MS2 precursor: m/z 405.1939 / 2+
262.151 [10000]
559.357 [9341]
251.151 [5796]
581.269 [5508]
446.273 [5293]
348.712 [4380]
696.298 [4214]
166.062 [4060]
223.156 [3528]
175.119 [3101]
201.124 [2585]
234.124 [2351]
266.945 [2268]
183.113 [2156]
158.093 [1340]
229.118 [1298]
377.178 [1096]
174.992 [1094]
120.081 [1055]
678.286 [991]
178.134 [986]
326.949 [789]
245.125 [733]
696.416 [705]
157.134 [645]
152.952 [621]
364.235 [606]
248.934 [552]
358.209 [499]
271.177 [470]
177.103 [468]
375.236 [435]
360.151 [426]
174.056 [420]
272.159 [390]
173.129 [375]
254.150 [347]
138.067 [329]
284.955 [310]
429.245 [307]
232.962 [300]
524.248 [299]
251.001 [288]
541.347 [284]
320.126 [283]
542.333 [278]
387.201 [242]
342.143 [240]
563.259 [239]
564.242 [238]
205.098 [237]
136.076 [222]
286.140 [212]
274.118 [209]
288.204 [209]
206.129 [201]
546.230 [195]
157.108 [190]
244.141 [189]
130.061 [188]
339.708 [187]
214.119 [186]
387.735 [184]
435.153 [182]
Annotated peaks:
| m/z | ion |
|---|---|
| 120.081 | imm(F) |
| 157.108 | y1-18 |
| 158.093 | y1-17 |
| 175.119 | y1 |
| 201.124 | a2 |
| 229.118 | b2 |
| 244.141 | y2-18 |
| 245.125 | y2-17 |
| 262.151 | y2 |
| 286.140 | b3 |
| 320.126 | int. DGF |
| 360.151 | y3-17 |
| 377.178 | y3 |
| 435.153 | int. DGFD |
| 524.248 | y4 |
| 563.259 | y5-18 |
| 564.242 | y5-17 |
| 581.269 | y5 |
| 678.286 | y6-18 |
| 696.298 | y6 |
Interpretation: LDGFDSR
Match confidence: 0.99
Modified residues: none; Formula: C34H52N10O13; Calculated monoisotopic mass: 808.3715 Da; Precursor error: +2.1 ppm; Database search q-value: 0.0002; Source protein: 26S proteasome subunit ATPase 4 (PTSG_09444, F2UMM8); Residues: 185-191

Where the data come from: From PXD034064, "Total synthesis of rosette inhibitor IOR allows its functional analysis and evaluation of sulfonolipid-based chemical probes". Proteins were digested with trypsin.